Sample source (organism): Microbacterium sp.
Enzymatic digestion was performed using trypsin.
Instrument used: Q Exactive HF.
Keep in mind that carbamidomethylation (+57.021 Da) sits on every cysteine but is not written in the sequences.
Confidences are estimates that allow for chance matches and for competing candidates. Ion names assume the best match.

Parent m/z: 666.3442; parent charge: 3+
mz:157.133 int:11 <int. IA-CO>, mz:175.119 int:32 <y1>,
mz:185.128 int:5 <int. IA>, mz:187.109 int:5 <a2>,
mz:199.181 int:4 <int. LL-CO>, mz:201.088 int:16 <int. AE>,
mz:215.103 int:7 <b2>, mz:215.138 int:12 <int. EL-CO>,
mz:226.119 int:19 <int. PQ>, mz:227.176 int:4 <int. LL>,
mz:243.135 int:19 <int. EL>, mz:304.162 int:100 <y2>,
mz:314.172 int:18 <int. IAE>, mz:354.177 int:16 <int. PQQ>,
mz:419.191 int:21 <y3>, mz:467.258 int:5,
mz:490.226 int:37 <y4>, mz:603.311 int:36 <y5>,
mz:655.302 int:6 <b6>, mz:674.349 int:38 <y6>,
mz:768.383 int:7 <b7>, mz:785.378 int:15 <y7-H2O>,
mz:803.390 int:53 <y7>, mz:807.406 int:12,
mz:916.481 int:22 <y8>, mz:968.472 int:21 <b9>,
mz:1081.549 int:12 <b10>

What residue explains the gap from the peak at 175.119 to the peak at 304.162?
The difference is 129.043, which corresponds to glutamate (E), residue mass 129.043.

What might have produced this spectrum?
{"VDSPQQIAELLEALADER": 0.99}

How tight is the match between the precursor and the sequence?
Against the calculated m/z of 666.3444, the error is -0.3 ppm.

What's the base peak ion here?
The signal at m/z 304.162 is annotated y2: the last 2 residues (ER), charge 1+.